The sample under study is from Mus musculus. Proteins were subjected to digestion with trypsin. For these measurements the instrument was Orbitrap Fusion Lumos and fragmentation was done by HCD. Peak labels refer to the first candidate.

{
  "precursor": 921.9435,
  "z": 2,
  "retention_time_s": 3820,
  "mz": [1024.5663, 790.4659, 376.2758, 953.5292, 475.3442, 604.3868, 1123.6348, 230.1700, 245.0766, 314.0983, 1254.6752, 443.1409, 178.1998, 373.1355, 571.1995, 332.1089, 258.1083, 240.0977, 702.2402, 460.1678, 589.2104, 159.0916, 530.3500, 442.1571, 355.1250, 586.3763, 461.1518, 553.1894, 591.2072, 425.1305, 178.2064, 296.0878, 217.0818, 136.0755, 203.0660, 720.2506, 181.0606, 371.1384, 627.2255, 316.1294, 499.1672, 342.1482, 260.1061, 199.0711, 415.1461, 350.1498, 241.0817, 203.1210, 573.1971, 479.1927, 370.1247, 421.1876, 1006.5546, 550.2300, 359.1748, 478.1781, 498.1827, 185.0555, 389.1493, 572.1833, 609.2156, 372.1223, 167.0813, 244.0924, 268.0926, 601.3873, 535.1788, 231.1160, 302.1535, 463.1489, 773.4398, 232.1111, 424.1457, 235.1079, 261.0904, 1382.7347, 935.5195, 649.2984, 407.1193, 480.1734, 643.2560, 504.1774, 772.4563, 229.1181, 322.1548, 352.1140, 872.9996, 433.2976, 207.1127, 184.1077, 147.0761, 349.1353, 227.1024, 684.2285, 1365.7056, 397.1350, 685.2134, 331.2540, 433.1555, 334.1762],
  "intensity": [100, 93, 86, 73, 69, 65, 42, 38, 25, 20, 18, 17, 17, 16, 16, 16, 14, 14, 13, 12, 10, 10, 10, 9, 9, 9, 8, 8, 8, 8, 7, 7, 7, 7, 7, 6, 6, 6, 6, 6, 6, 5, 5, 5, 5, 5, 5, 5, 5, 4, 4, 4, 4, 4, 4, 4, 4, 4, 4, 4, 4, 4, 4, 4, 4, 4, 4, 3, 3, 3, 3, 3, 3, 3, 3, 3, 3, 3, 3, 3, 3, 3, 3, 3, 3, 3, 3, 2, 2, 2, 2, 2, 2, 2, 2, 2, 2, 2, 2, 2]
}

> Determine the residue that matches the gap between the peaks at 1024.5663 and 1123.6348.
The two peaks differ by 99.0685; this matches valine (V), residue mass 99.0684.

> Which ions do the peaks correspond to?
136.0755 [imm. Y]; 159.0916 [imm. W]; 185.0555 [int. SD-H2O]; 199.0711 [b(2)-H2O]; 203.0660 [int. SD]; 203.1210 [int. MV-CO]; 207.1127 [int. AY-CO]; 217.0818 [b(2)]; 229.1181 [int. EV]; 230.1700 [tag ion]; 231.1160 [int. MV]; 232.1111 [int. QM-CO]; 235.1079 [int. AY]; 240.0977 [int. EQ-H2O]; 245.0766 [int. DE]; 258.1083 [int. EQ]; 260.1061 [int. QM]; 302.1535 [int. MVA]; 314.0983 [b(3)-H2O]; 316.1294 [int. WE]; 322.1548 [int. YW-CO]; 332.1089 [b(3)]; 334.1762 [int. VAY]; 350.1498 [int. YW]; 355.1250 [int. DEQ-H2O]; 359.1748 [int. QMV]; 371.1384 [int. EQM-H2O]; 373.1355 [int. DEQ]; 376.2758 [y(1)]; 389.1493 [int. EQM]; 421.1876 [int. AYW]; 433.1555 [a(4)]; 443.1409 [b(4)-H2O]; 460.1678 [int. SDEQ]; 461.1518 [b(4)]; 475.3442 [y(2)]; 479.1927 [int. YWE]; 504.1774 [int. DEQM]; 550.2300 [int. AYWE]; 571.1995 [b(5)-H2O]; 572.1833 [b(5)-NH3]; 586.3763 [y(3)-H2O]; 589.2104 [b(5)]; 604.3868 [y(3)]; 702.2402 [b(6)-H2O]; 720.2506 [b(6)]; 772.4563 [y(4)-H2O]; 773.4398 [y(4)-NH3]; 790.4659 [y(4)]; 935.5195 [y(5)-H2O]; 953.5292 [y(5)]; 1006.5546 [y(6)-H2O]; 1024.5663 [y(6)]; 1123.6348 [y(7)]; 1254.6752 [y(8)]; 1365.7056 [y(9)-NH3]; 1382.7347 [y(9)]

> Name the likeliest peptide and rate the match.
ESDEQMVAYWEVK[TMT6plex] (99%)